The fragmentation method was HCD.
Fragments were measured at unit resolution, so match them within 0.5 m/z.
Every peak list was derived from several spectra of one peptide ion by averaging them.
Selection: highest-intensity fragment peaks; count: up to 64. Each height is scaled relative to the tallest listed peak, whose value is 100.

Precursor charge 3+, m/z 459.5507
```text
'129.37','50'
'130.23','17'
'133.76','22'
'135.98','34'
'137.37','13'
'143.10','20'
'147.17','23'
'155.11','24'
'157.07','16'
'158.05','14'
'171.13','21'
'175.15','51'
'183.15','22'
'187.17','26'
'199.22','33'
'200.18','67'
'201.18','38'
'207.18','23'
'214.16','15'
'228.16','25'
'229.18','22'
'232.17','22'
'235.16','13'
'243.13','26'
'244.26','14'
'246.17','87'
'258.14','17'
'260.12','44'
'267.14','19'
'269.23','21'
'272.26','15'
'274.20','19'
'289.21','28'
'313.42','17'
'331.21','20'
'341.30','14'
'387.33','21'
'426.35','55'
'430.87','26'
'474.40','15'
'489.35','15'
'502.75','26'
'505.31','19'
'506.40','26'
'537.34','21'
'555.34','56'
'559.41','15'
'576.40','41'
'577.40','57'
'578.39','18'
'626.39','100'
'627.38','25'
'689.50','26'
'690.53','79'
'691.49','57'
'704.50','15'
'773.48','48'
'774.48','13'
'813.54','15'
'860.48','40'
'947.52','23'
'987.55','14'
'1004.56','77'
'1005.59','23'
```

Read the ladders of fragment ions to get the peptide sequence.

Given a precursor m/z of 459.5507 and a charge of 3+, the neutral mass equals 1375.630 Da.

Reading from the C-terminal end, the y series starts at water plus a proton (19.018):
y1 175.15: +156.13 = R
y2 289.21: +114.06 = N
y3 426.35: +137.14 = H
y4 555.34: +128.99 = E
y5 626.39: +71.05 = A
y6 773.48: +147.09 = F
y7 860.48: +87.00 = S
y8 947.52: +87.04 = S
y9 1004.56: +57.04 = G
Difference between MH+ and the last y ion: 372.08 = a mass that would fit W + W

These singly charged ions give only part of the sequence: (372.08 Da)GSSFAEHNR.

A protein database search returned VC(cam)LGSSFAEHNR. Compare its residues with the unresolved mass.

- VC(cam)L: calculated 372.183, observed 372.08
Total: 1375.630 Da calculated, 1375.630 Da from the precursor.

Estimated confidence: very high
Peak labels:
626.39  y5+
1004.56  y9+
555.34  y4+
426.35  y3+
175.15  y1+
773.48  y6+
260.12  b2+
860.48  y7+
289.21  y2+
502.75  y9++
430.87  y7++
627.38  y5+ isotope
947.52  y8+
1005.59  y9+ isotope
232.17  a2+
387.33  y6++
537.34  y4-H2O+
474.40  y8++
489.35  a5+
272.26  y2-NH3+
559.41  y10++
987.55  y9-NH3+
774.48  y6+ isotope